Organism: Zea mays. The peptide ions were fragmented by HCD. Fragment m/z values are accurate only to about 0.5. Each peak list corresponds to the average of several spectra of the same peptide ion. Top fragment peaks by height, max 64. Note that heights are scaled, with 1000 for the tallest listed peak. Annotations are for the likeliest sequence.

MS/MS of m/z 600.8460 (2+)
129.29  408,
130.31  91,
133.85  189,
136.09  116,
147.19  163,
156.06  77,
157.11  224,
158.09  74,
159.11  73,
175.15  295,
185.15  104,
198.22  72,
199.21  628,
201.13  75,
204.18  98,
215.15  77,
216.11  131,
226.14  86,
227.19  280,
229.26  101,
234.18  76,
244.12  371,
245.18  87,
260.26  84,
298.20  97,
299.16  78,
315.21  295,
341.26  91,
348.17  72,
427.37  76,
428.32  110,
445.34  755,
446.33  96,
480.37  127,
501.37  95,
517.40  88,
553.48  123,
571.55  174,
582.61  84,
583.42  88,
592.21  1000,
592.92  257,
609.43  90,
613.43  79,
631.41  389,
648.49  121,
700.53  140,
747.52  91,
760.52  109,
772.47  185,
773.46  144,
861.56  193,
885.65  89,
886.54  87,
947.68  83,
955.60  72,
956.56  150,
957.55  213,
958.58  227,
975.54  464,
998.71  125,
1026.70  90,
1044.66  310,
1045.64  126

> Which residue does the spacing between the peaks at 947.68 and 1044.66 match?
Here the gap is 96.98, a match for proline (P) with its residue mass of 97.05.

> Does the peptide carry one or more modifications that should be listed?
Modifications to report: none.

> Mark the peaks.
y1 = 175.15; y5 = 501.37; y6 = 648.49; y7 = 747.52; y9 = 947.68; y10 = 1044.66; b3 = 341.26; b5 = 553.48; b6 = 700.53; b9 = 955.60; b10 = 1026.70; y1-H2O = 157.11; y2-NH3 = 229.26; y6-NH3 = 631.41; a1 = 129.29; a2 = 226.14; parent-H2O++ = 592.21; y10 13C = 1045.64

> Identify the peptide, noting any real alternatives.
RPSIVFPSAAR (0.99)

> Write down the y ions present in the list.
y1, y5, y6, y7, y9 and y10.

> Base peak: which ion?
The annotation at m/z 592.21 is parent-H2O++, which stands for the whole peptide after loss of water.

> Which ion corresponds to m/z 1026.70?
You are looking at b10 at m/z 1026.70, which corresponds to the first 10 residues (RPSIVFPSAA), charge 1+.